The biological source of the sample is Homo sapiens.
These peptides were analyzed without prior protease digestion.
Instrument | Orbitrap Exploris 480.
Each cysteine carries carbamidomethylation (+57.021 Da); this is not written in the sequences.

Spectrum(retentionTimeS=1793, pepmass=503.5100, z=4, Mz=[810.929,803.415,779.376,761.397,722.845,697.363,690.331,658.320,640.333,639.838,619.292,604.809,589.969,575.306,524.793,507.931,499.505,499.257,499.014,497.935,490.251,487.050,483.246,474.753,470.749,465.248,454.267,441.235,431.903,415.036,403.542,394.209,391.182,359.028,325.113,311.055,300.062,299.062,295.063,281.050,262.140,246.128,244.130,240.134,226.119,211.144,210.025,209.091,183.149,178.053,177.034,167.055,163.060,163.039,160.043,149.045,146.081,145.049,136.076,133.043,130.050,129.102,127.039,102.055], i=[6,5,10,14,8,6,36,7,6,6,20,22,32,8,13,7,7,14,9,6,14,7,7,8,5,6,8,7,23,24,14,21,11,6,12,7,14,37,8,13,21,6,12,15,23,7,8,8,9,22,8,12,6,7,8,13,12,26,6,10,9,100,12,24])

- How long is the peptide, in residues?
  17 amino acid residues.

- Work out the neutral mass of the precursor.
  2010.011 Da, obtained as 4 × (m/z − 1.00728).

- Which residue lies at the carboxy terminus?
  Residue: aspartate (D).

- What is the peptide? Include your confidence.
  DKPLLEKSHCIAEVEKD
Conf.: high, 98%

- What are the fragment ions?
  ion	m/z
imm E	102.055
imm C(cam)	133.043
b2-H2O	226.119
b2	244.130
y2	262.140
y3	391.182
b10³⁺	403.542
b11³⁺	441.235
b4	454.267
y16⁴⁺	474.753
y4	490.251
precursor-NH3⁴⁺	499.257
precursor-NH3⁴⁺ M+1	499.505
b13³⁺	507.931
b9²⁺	524.793
y15³⁺	589.969
b10²⁺	604.809
y5	619.292
y11²⁺	658.320
y6	690.331
y12²⁺	722.845
b13²⁺	761.397
y13²⁺	779.376
y7	803.415
b14²⁺	810.929